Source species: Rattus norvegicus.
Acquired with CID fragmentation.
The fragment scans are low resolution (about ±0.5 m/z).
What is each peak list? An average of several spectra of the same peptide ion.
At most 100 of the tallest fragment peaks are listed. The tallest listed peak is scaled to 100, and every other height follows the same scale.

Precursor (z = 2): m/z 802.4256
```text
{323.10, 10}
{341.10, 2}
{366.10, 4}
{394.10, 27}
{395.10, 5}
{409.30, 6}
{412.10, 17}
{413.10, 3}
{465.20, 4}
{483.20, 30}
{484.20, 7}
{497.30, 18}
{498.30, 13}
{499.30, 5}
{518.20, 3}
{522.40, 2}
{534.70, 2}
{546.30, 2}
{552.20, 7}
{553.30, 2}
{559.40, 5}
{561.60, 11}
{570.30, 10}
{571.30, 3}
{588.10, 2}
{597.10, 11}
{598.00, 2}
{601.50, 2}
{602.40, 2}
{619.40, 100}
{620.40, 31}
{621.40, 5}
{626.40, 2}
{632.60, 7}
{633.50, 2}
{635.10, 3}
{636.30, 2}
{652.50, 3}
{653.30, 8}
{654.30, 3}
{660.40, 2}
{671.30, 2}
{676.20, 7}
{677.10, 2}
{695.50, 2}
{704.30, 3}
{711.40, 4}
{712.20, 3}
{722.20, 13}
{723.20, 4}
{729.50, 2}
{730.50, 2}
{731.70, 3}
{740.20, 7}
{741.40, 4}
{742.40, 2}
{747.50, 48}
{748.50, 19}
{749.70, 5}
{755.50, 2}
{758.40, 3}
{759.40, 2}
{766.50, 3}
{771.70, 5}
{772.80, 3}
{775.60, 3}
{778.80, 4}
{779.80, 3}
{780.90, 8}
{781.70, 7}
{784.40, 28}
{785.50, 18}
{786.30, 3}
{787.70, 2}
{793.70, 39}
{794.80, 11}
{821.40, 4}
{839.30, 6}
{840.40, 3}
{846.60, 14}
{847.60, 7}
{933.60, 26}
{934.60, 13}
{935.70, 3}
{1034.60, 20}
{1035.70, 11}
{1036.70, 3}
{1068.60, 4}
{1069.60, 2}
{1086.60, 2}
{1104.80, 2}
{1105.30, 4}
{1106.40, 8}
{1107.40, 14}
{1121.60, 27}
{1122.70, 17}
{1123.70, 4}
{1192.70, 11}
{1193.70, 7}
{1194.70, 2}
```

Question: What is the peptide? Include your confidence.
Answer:
1. Q[Gln->pyro-Glu]AASAASTSVKPIFSR (confidence 0.99)

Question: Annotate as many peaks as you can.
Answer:
y3 +FSR	409.30
y4 +I	522.40
y5 +P	619.40
y6 +K	747.50
y7 +V	846.60
y8 +S	933.60
y9 +T	1034.60
y10 +S	1121.60
y10++	561.60
y11 +A	1192.70
y11++	597.10
b4	341.10
b5 +A	412.10
b6 +A	483.20
b7 +S	570.30
b8 +T	671.30
b9 +S	758.40
y5-NH3	602.40
y6-H2O	729.50
b4-H2O	323.10
b5-H2O	394.10
b6-H2O	465.20
b8-H2O	653.30
parent-H2O++	793.70
b5 iso1	413.10
b6 iso1	484.20
b7 iso1	571.30
y5 iso1	620.40
y6 iso1	748.50
y7 iso1	847.60
y8 iso1	934.60
y9 iso1	1035.70
y10 iso1	1122.70
y11 iso1	1193.70

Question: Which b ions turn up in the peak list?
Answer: b4, b5, b6, b7, b8 and b9.

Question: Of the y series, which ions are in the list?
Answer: y3, y4, y5, y6, y7, y8, y9, y10 and y11.